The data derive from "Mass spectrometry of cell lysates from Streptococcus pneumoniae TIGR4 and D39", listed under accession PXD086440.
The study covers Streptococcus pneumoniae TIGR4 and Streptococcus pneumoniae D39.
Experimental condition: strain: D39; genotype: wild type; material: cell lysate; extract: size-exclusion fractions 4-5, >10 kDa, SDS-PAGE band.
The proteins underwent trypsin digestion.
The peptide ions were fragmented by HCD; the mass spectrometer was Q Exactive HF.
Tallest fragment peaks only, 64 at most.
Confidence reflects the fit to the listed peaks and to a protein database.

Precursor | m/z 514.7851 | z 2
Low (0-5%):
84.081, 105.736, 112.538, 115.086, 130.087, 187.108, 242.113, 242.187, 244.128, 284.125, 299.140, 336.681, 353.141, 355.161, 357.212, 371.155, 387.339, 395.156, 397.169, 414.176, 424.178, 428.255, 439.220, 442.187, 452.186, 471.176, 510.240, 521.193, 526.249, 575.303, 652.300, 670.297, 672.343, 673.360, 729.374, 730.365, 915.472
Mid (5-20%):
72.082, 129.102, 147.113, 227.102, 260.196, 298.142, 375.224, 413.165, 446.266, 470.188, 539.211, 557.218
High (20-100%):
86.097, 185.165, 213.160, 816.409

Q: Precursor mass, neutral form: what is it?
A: 1027.556 Da, the result of (m/z minus 1.00728) times 2.

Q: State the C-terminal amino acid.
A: Lysine, written K.

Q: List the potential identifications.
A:
1) IVSGPEADIK: 0.99

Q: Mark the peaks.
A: immonium V = 72.082; immonium K-NH3 = 84.081; immonium L/I = 86.097; y1-H2O+ = 129.102; y1-NH3+ = 130.087; y1+ = 147.113; a2+ = 185.165; internal-VS = 187.108; b2+ = 213.160; internal-PE = 227.102; internal-SGP = 242.113; y2-H2O+ = 242.187; internal-VSG = 244.128; y2+ = 260.196; internal-GPE = 284.125; internal-PEA = 298.142; y6++ = 336.681; internal-GPEA = 355.161; b4+ = 357.212; internal-SGPE = 371.155; y3+ = 375.224; internal-PEAD = 413.165; internal-PEADI = 526.249; y5+ = 575.303; y7+ = 729.374; y8+ = 816.409; y9+ = 915.472

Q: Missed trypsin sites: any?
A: No missed cleavages.